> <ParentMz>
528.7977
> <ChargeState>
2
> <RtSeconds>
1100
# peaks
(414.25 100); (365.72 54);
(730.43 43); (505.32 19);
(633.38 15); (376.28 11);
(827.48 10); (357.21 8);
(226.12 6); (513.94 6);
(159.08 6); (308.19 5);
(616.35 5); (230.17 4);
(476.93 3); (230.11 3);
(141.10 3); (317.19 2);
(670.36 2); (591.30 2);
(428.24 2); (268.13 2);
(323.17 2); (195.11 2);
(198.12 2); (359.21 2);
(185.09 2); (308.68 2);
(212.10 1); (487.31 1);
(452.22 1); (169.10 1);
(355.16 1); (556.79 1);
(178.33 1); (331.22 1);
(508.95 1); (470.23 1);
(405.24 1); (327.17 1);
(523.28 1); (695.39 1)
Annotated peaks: 376.28 = y1 +K(tmt), 505.32 = y2 +E, 633.38 = y3 +Q, 730.43 = y4 +P, 365.72 = y4^2, 827.48 = y5 +P, 414.25 = y5^2, 159.08 = b2 +SA, 230.11 = b3 +A, 327.17 = b4 +P, 487.31 = y2-H2O, 616.35 = y3-NH3, 357.21 = y4-NH3^2, 405.24 = y5-H2O^2, 212.10 = b3-H2O, 141.10 = internal AP-CO, 169.10 = internal AP, 195.11 = internal PP, 198.12 = internal PQ-CO, 226.12 = internal PQ, 323.17 = internal PPQ, 355.16 = internal PQE, 452.22 = internal PPQE, 230.17 = tag ion
Shortlist:
* SAAPPQEK(tmt) (confidence 99%)
Molecular formula: C43[13C]4H78N11[15N]O15
Calculated mass: 1055.5814 Da
Bond coverage: 6 of 7
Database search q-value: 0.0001
Protein's organism: Homo sapiens
Neutral mass: 1055.581 Da
Order not fixed by the main ion series: S1-A2

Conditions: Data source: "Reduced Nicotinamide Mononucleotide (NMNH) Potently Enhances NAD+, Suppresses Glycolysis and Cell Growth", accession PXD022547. The analysed material came from Homo sapiens. The sample: material: cultured cells. The proteins had been digested by trypsin. Mass spectrometer Orbitrap Fusion Lumos, fragmentation HCD.